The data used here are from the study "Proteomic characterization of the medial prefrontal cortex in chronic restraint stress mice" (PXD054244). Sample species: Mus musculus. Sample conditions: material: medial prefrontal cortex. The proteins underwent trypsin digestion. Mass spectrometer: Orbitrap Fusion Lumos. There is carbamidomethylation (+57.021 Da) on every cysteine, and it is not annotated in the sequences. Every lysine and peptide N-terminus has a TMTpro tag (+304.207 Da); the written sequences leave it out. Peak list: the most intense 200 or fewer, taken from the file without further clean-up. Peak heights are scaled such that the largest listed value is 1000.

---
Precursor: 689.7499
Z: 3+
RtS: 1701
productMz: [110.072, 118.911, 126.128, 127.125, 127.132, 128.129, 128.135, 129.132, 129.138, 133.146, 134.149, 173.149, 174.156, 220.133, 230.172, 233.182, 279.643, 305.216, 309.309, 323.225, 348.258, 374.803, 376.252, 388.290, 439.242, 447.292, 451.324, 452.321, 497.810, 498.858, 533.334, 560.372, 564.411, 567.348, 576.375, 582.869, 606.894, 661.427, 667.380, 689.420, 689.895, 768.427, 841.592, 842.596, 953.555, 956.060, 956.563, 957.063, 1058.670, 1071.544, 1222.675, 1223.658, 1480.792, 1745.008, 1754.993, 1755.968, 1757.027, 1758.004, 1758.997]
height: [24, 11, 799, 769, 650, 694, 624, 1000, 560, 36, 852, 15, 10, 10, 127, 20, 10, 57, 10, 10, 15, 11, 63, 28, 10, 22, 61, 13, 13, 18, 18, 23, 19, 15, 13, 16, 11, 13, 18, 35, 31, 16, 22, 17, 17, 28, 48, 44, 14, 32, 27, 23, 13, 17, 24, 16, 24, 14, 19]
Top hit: AAGYTSTDKLK
Estimated probability: 0.99
Matched intensity: 88% | Cleavages seen: 8 of 10 | Taxon: Mus musculus | Observed mass: 2066.228 Da | Order not fixed by the main ion series: G3-Y4, T7-D8
Assigned peaks: 126.128 (reporter), 127.125 (reporter), 127.132 (reporter), 128.129 (reporter), 128.135 (reporter), 129.132 (reporter), 129.138 (reporter), 133.146 (reporter), 134.149 (reporter), 305.216 (cleaved tag), 348.258 (a(1)), 376.252 (b(1)), 447.292 (b(2)), 451.324 (y(1)), 498.858 (y(3)++), 564.411 (y(2)), 606.894 (y(5)++), 661.427 (internal DKL), 667.380 (b(4)), 768.427 (b(5)), 1071.544 (b(8))